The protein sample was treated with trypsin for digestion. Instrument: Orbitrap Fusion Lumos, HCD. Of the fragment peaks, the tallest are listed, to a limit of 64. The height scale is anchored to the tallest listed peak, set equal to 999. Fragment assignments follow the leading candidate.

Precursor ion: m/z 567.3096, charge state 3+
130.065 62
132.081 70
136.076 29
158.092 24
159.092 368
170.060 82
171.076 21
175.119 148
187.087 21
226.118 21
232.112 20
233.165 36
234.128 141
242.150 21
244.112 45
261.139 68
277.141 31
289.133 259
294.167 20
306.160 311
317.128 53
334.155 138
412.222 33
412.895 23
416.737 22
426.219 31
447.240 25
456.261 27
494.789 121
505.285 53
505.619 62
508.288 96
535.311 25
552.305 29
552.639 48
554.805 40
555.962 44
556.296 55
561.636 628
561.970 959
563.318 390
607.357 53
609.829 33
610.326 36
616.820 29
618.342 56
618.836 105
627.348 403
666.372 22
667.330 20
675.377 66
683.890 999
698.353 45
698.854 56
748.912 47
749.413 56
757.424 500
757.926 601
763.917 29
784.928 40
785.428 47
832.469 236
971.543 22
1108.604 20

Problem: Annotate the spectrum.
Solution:
mz,ion
175.119,y1+ +R
508.288,y4+ +GYI
607.357,y5+ +V
832.469,y7+ +PQ
416.737,y7++
494.789,y8++ +R
563.318,y9++ +H
627.348,y10++ +Q
683.890,y11++ +L
456.261,y11+++
757.424,y12++ +F
505.285,y12+++
334.155,b2+ +WF
447.240,b3+ +L
158.092,y1-NH3+
971.543,y8-NH3+
1108.604,y9-NH3+
554.805,y9-NH3++
618.836,y10-NH3++
675.377,y11-NH3++
748.912,y12-NH3++
426.219,b6-NH3++
616.820,b10-NH3++
698.353,b11-NH3++
306.160,a2+
561.636,precursor-NH3+++
226.118,internal PQ
242.150,internal LQ
294.167,internal HR
535.311,internal LQHR
136.076,imm(Y)
159.092,imm(W)
505.619,y12+++ isotope
561.970,precursor-NH3+++ isotope
698.854,b11-NH3++ isotope
749.413,y12-NH3++ isotope
757.926,y12++ isotope

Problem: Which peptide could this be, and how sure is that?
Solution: WFLQHRPQVGYIR, very strong